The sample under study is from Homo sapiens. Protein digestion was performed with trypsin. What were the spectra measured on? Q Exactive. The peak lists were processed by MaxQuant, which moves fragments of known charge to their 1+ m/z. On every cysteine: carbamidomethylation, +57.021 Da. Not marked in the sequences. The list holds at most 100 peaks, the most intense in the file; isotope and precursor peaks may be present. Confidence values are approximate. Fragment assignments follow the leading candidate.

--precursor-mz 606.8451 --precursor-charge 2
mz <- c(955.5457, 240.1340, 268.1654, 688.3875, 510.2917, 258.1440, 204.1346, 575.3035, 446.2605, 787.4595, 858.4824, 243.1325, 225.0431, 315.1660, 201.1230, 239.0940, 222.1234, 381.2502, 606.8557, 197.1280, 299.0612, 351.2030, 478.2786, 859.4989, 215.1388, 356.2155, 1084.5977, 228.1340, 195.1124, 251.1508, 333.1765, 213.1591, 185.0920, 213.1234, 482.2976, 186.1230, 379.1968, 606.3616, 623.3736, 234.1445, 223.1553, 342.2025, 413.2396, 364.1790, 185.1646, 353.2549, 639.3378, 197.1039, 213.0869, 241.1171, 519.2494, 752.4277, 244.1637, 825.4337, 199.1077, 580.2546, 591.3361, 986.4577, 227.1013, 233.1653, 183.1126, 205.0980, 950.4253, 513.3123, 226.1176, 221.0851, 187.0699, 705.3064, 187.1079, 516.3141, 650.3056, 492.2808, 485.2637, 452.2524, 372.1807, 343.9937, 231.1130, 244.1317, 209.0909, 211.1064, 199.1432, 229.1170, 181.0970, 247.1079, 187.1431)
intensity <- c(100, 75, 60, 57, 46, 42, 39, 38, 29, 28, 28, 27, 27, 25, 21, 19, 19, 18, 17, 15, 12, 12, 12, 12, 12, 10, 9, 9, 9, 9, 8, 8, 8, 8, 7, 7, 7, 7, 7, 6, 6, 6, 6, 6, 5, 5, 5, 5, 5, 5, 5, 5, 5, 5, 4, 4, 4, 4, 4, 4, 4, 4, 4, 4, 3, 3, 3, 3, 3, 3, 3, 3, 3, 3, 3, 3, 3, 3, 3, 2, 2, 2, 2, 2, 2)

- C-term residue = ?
  K, lysine.

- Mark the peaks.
  internal-VL-CO (185.1646), y_2-H2O (186.1230), internal-EG (187.0699), y_2-NH3 (187.1079), internal-EP-CO (199.1077), y_2 (204.1346), internal-EP-H2O (209.0909), internal-VL (213.1591), internal-LE-CO (215.1388), internal-EP (227.1013), b_2-H2O (240.1340), b_2-NH3 (241.1171), internal-LE (243.1325), b_2 (258.1440), internal-PAV (268.1654), y_3-H2O (315.1660), y_3 (333.1765), internal-VLE (342.2025), internal-LEL (356.2155), internal-PAVL (381.2502), internal-AVLE (413.2396), y_4 (446.2605), y_9(2+) (478.2786), internal-LELE (485.2637), internal-PAVLE (510.2917), y_5 (575.3035), internal-PAVLEL (623.3736), y_6 (688.3875), y_7 (787.4595), y_8 (858.4824), y_9 (955.5457), y_10 (1084.5977)

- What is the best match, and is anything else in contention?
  {"KEPAVLELEGK": "firm, 99%"}

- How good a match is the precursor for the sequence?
  The calculated m/z equals 606.8454; accordingly, the error equals -0.4 ppm.